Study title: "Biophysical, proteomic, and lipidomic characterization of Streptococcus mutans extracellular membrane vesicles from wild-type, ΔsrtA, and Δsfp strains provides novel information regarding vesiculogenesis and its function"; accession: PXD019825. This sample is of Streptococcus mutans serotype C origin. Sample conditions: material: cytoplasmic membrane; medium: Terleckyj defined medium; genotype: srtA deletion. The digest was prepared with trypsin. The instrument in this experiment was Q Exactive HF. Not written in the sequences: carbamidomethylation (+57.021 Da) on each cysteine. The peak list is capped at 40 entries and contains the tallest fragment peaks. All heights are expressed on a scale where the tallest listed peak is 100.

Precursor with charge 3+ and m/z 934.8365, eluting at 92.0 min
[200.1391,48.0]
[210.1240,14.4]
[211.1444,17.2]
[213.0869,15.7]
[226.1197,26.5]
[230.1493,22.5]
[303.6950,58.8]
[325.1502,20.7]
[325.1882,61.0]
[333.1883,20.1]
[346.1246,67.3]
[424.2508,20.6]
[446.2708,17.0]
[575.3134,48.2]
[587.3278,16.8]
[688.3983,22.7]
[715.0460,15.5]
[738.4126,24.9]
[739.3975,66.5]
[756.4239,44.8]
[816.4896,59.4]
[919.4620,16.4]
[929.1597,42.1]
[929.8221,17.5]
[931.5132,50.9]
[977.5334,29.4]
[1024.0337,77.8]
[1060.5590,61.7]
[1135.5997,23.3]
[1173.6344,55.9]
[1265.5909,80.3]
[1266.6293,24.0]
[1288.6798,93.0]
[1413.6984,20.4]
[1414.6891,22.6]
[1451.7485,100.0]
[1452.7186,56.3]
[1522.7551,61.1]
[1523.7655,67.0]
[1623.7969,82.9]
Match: QVDKTALPINVTAYDLEDKLEITGR (confidence 99%)
Mods: none
Elemental formula: C123H204N32O42
Theoretical neutral mass: 2801.4811 Da
Precursor mass error: +2.3 ppm
Matched intensity: 72%
Bond coverage: 13 of 24
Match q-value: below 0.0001
From protein: RIP metalloprotease (IGS65_009450, A0AAX1K2A9)
Precursor neutral mass: 2801.488 Da
Stretches of unproven order: Q1-L7, P8-V11, T23-R25
Peak identities: a_2 = 200.1391 | b_2-H2O = 210.1240 | internal LP = 211.1444 | internal KT = 230.1493 | b_3-H2O = 325.1502 | internal PIN = 325.1882 | y_3 = 333.1883 | internal PINV = 424.2508 | y_4 = 446.2708 | y_5 = 575.3134 | y_10++ = 587.3278 | y_6 = 688.3983 | b_7-H2O = 738.4126 | b_7-NH3 = 739.3975 | b_7 = 756.4239 | y_7 = 816.4896 | p-NH3+++ = 929.1597 | y_8 = 931.5132 | y_18++ = 1024.0337 | y_9 = 1060.5590 | y_10 = 1173.6344 | y_11 = 1288.6798 | y_12 = 1451.7485 | y_13 = 1522.7551 | y_13 13C = 1523.7655 | y_14 = 1623.7969